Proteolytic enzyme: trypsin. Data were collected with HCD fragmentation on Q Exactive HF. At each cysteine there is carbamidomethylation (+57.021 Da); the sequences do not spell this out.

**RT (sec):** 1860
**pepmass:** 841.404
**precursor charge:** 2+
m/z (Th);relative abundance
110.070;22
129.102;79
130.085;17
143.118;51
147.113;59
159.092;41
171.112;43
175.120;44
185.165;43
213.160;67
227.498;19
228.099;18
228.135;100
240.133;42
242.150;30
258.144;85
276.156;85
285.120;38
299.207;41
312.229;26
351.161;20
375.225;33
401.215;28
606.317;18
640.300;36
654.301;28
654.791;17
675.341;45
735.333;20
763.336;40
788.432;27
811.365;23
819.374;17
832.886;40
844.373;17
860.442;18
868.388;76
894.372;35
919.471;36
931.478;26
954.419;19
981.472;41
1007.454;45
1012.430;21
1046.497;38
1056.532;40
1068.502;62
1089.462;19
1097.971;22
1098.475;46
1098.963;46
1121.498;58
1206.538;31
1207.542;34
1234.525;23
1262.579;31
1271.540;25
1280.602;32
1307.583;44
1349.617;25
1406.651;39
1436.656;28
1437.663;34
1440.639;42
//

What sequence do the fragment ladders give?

Neutral precursor mass: 1680.793 Da, from m/z 841.404 at charge 2+.

The y ions, taken from the C-terminus, build up from water plus a proton (19.018):
y1 147.113: +128.095 = K
y2 276.156: +129.043 = E
y3 375.225: +99.069 = V
y5 675.341: +300.116 = maybe H + Y, or N + W; order not shown
y6 788.432: +113.091 = L/I
y7 919.471: +131.039 = M
y8 1056.532: +137.061 = H
Subtract the last y ion from the whole peptide (MH+): 625.27 = residues left unassigned

From a start of one proton (1.007), the b ions read from the N-terminal end:
b ion 240.133: +239.126 = residues left unassigned
b ion 763.336: +523.203 = residues left unassigned
b ion 894.372: +131.036 = M
b ion 1007.454: +113.082 = L/I
b ion 1121.498: +114.044 = N
b ion 1307.583: +186.085 = W
b ion 1406.651: +99.068 = V
The last b ion falls 257.14 short of MH+ minus water, which corresponds to maybe E + K, or R + T; order not shown

Between the cleavages of b 240.133 and y 1056.532, by the precursor mass: 386.14 = residues left unassigned

Sequence with mass gaps: <239.126><386.14>HMLNWVEK. Any L could be I.

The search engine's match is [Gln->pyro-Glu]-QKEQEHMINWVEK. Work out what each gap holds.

The gap of 239.126 is [Gln->pyro-Glu]-QK, calculated 239.127.
The gap of 386.14 is EQE, calculated 386.144.
Peptide mass: 1680.793 Da (calculated).

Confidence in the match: 0.99
Matched peaks: y1 at 147.113, y2 at 276.156, y3 at 375.225, y5 at 675.341, y6 at 788.432, y7 at 919.471, y8 at 1056.532, b2 at 240.133, b6 at 763.336, b7 at 894.372, b8 at 1007.454, b9 at 1121.498, b10 at 1307.583, b10²⁺ at 654.301, b11 at 1406.651, y1-H2O at 129.102, y1-NH3 at 130.085, y2-H2O at 258.144, b3-H2O at 351.161, precursor-NH3²⁺ at 832.886, Imm-H at 110.070, Imm-W at 159.092